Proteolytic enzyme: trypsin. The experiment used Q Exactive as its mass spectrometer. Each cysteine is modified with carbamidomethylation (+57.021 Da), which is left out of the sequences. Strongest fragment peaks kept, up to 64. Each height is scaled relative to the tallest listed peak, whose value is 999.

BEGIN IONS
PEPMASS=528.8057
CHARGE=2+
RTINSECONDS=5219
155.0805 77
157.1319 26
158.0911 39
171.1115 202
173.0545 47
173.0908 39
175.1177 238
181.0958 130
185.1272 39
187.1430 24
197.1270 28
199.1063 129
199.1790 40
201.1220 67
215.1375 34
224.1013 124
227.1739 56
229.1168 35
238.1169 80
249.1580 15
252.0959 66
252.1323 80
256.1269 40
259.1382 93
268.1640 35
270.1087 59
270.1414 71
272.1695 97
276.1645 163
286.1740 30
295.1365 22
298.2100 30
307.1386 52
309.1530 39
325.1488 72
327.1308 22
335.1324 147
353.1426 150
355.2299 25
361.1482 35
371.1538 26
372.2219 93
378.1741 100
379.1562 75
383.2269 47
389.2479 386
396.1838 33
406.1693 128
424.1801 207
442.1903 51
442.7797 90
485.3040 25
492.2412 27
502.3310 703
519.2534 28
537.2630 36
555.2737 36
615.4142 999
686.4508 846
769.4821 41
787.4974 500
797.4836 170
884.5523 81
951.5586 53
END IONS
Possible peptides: {"DGPTALILTR": "70%", "DGPTAIILTR": "25%"}
Ion assignments, taking the likeliest candidate: 615.4142 = y5 | 686.4508 = y6 | 502.3310 = y4 | 787.4974 = y7 | 389.2479 = y3 | 175.1177 = y1 | 424.1801 = b5-H2O | 171.1115 = internal PT-CO | 276.1645 = y2 | 353.1426 = b4-H2O | 181.0958 = internal PT-H2O | 199.1063 = internal PT | 372.2219 = y3-NH3 | 259.1382 = y2-NH3 | 442.7797 = y8^2 | 884.5523 = y8 | 252.1323 = internal PTA-H2O | 238.1169 = internal GPT-H2O | 155.0805 = internal GP | 270.1414 = internal PTA | 252.0959 = b3-H2O | 270.1087 = b3 | 227.1739 = internal LI | 442.1903 = b5 | 173.0545 = b2 | 383.2269 = internal PTAL | 769.4821 = y7-H2O | 256.1269 = internal GPT | 199.1790 = internal LI-CO | 173.0908 = internal TA | 185.1272 = internal AL | 158.0911 = y1-NH3 | 537.2630 = b6-H2O | 555.2737 = b6 | 268.1640 = internal TAL-H2O | 215.1375 = internal LT | 286.1740 = internal TAL | 298.2100 = internal ALI | 197.1270 = internal LT-H2O | 371.1538 = b4 | 157.1319 = internal AL-CO | 485.3040 = y4-NH3 | 187.1430 = internal LT-CO